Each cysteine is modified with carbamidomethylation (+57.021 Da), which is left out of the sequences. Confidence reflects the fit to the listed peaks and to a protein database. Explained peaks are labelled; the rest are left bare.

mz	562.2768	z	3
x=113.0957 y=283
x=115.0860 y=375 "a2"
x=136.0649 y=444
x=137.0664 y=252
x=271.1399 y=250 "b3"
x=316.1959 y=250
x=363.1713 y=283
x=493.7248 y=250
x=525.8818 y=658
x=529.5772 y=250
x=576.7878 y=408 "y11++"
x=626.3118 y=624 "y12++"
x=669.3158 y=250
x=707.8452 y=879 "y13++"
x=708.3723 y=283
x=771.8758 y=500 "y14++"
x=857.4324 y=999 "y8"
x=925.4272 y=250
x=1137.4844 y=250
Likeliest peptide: AAQYVASHPGEVCPAK
Match confidence: good, 90%
Other candidates: none found
PTMs: only the fixed ones
Error: +2.8 ppm
Share of listed intensity explained: 52%
Backbone bonds with an ion: 5 of 15
Protein match: Alkyl hydroperoxide reductase C (ahpC, P0AE10)
Protein positions: 154-169
Observed mass: 1683.809 Da

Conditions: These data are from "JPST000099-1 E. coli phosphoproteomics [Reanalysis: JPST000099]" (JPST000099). organism=Escherichia coli. Conditions of this sample: extract: phosphopeptide enrichment. Digestion of the proteins employed trypsin. Measured on TripleTOF 5600.